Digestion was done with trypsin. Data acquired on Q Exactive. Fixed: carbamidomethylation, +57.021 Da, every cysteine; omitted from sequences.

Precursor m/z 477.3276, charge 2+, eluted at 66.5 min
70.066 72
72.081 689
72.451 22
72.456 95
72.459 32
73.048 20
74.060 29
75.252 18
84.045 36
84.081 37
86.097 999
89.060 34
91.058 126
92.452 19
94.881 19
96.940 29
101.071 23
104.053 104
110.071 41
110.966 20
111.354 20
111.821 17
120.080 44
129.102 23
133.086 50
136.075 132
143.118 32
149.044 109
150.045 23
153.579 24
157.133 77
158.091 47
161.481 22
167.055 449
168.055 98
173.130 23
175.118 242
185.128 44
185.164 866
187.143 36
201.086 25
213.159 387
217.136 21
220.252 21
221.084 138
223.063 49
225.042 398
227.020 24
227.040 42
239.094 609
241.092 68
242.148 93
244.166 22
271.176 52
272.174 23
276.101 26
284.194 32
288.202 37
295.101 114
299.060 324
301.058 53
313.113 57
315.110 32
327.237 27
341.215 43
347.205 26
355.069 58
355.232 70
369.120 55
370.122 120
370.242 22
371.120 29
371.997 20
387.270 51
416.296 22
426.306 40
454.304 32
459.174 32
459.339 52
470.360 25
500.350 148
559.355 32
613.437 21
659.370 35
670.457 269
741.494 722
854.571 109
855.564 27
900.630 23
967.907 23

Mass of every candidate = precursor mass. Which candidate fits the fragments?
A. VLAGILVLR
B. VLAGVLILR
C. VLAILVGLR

Which one? A, VLAGILVLR. Matches among the b and y ions: 12 for A, 9 for B and 7 for C.

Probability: 99%
Ion assignments: 86.10 immonium L/I, 185.16 a2, 741.49 y7, 72.08 immonium V, 213.16 b2, 670.46 y6, 175.12 y1, 500.35 y4, 854.57 y8, 242.15 int LAG, 157.13 int LA-CO, 355.23 int LAGI, 271.18 y2-NH3, 387.27 y3, 158.09 y1-NH3, 185.13 int LA, 341.22 b4, 426.31 a5, 288.20 y2, 284.19 b3, 454.30 b5, 370.24 y3-NH3, 613.44 y5